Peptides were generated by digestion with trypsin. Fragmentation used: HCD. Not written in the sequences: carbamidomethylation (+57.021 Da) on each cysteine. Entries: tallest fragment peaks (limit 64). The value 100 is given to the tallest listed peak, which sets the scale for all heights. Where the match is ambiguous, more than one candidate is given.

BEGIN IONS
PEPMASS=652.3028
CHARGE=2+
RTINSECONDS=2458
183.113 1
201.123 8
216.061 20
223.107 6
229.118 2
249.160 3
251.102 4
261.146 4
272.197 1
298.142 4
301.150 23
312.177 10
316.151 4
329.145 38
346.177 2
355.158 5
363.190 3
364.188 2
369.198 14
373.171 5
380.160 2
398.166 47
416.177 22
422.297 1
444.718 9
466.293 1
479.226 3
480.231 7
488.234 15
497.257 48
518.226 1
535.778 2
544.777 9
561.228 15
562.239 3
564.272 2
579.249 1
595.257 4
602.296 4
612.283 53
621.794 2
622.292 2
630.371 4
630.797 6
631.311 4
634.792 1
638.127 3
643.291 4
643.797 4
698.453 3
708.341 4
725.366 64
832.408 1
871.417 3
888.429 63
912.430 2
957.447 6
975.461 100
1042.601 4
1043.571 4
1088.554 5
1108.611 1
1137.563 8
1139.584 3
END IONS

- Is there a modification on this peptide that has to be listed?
  Yes: carbamylation on the N-terminus.

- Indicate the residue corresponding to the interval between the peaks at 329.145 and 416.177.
  With a residue mass of 87.032, serine (S) matches the gap of 87.032.

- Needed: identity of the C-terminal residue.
  Arginine [R].

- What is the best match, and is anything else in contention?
  (carb)-GDLSYLDQGHR - 0.99

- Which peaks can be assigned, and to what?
  312.18 = y2 | 369.20 = y3 | 497.26 = y4 | 612.28 = y5 | 725.37 = y6 | 363.19 = y6++ | 888.43 = y7 | 444.72 = y7++ | 975.46 = y8 | 488.23 = y8++ | 1088.55 = y9 | 544.78 = y9++ | 602.30 = y10++ | 216.06 = b2 | 329.15 = b3 | 416.18 = b4 | 480.23 = y4-NH3 | 595.26 = y5-NH3 | 708.34 = y6-NH3 | 957.45 = y8-H2O | 479.23 = y8-H2O++ | 398.17 = b4-H2O | 561.23 = b5-H2O | 301.15 = a3 | 643.80 = prec-NH3++ | 183.11 = int. LS-H2O | 201.12 = int. LS | 223.11 = int. SY-CO | 229.12 = int. DL | 251.10 = int. SY | 316.15 = int. DLS | 346.18 = int. LSY-H2O | 364.19 = int. LSY

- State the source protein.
  Rho GTPase-activating protein 35 (ARHGAP35, Q9NRY4), residues 1054 to 1064.

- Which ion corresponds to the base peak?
  That peak, m/z 975.461, is y8: the last 8 residues (SYLDQGHR), charge 1+.